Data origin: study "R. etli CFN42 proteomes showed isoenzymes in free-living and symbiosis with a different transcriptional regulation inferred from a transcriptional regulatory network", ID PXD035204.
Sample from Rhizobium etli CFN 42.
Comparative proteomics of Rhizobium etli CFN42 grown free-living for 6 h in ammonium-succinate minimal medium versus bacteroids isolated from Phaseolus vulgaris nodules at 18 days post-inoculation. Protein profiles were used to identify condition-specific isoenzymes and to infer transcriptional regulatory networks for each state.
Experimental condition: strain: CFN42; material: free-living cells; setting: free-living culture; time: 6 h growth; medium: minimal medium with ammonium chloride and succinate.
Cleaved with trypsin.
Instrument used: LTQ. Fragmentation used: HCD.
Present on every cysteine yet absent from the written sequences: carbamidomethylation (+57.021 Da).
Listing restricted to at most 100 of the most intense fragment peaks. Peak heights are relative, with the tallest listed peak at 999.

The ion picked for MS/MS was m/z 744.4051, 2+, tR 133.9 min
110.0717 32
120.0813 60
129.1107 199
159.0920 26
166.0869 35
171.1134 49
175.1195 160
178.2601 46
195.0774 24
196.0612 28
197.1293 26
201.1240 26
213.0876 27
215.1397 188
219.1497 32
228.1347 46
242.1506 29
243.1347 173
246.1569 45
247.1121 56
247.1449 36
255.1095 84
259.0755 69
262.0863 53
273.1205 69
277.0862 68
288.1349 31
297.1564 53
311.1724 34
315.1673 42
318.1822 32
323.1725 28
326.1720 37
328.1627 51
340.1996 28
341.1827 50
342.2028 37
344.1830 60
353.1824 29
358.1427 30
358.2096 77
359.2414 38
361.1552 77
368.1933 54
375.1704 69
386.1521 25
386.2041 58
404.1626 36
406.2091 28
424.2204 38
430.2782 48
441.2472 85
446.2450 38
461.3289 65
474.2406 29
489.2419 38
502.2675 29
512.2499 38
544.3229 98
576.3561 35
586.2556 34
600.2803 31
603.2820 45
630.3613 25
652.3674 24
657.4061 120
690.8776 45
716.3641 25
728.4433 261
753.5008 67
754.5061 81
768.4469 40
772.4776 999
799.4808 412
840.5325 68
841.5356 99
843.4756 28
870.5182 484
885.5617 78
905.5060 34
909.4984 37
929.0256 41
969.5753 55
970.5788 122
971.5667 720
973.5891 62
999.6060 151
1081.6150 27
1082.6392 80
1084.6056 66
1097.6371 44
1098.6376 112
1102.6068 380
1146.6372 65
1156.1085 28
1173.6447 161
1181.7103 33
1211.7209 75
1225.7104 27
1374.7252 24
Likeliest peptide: LGGSAMTAAAINALAR (tentative) / LGGSAMTAAALNALAR (tentative)
Neutral mass: 1486.796 Da
Ion assignments (best match):
171.1134 b2
175.1195 y1
228.1347 b3
246.1569 y2
273.1205 internal-GGSA
297.1564 b4-H2O
315.1673 b4
358.2096 a5
359.2414 y3
368.1933 b5-H2O
375.1704 internal-AMTA
386.2041 b5
430.2782 y4
544.3229 y5
600.2803 b7-H2O
657.4061 y6
728.4433 y7
799.4808 y8
870.5182 y9
971.5667 y10
1084.6056 y11-H2O
1102.6068 y11
1173.6447 y12
1374.7252 y15